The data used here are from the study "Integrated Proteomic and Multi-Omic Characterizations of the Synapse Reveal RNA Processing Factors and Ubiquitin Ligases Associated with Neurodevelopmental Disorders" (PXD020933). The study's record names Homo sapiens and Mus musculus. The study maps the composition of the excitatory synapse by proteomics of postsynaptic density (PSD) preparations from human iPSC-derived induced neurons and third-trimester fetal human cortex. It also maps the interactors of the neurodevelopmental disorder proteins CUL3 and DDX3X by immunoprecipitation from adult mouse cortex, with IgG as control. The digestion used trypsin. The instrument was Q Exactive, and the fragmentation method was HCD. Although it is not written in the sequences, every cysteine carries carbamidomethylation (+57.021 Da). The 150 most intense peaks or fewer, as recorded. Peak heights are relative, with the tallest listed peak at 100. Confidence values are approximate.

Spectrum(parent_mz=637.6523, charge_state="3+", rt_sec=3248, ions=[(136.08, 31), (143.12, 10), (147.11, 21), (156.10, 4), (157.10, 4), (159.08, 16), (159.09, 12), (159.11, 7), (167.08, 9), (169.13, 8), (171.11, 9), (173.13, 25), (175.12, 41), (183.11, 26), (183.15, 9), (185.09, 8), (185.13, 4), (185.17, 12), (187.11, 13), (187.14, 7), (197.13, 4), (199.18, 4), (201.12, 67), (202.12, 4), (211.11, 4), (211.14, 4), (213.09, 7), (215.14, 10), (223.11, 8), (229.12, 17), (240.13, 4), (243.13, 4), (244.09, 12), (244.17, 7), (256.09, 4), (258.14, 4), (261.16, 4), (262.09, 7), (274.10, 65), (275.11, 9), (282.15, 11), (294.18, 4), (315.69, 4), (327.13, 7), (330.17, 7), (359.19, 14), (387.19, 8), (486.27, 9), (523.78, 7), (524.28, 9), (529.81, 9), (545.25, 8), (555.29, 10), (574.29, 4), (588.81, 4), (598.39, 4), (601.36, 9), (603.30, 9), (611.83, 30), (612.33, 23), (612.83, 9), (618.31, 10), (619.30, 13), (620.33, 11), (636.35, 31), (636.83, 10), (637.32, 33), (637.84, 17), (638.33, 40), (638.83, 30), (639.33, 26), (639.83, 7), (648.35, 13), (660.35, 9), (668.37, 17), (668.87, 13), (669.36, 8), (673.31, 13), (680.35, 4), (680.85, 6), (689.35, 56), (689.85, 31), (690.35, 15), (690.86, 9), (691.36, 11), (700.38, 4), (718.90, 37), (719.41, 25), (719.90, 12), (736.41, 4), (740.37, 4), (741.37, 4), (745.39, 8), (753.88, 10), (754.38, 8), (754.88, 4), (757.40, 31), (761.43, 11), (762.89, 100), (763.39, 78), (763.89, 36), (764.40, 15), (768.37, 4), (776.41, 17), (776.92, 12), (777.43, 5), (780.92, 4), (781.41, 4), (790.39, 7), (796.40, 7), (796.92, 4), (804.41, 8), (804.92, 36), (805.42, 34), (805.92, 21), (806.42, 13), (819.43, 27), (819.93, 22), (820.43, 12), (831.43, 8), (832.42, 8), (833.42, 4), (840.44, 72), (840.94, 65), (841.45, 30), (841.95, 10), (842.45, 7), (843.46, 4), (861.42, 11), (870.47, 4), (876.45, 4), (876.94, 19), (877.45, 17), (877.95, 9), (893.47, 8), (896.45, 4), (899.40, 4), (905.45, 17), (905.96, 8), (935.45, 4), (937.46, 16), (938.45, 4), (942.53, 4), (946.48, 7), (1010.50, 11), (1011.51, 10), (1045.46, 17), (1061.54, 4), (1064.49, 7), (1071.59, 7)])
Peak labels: y1 at 175.12, y5^2 at 315.69, y6 at 745.39, y9^2 at 523.78, y12^2 at 689.35, y13^2 at 762.89, y14^2 at 819.43, y15^2 at 876.94, y16^2 at 905.45, b2 at 159.08, b3 at 274.10, b4 at 387.19, y12-H2O^2 at 680.35, y12-NH3^2 at 680.85, y13-H2O^2 at 753.88, y16-H2O^2 at 896.45, b3-H2O at 256.09, a4 at 359.19, b3 13C at 275.11, y9^2 13C at 524.28, y12^2 13C at 689.85, y12^2 13C2 at 690.35, y12^2 13C3 at 690.86, y13-H2O^2 13C at 754.38, y13-H2O^2 13C2 at 754.88, y13^2 13C at 763.39, y13^2 13C2 at 763.89, y13^2 13C3 at 764.40, y14^2 13C at 819.93, y14^2 13C2 at 820.43, y15^2 13C at 877.45, y15^2 13C2 at 877.95, y16^2 13C at 905.96
Best hit: TGDIFTTETSIDREGLR, probability 99%
Calculated monoisotopic mass: 1909.9381 Da | Intensity explained: 32% | Backbone bonds with an ion: 9 of 16 | Precursor neutral mass: 1909.935 Da | Order taken from the database: T6-E8, T9-I11, R13-L16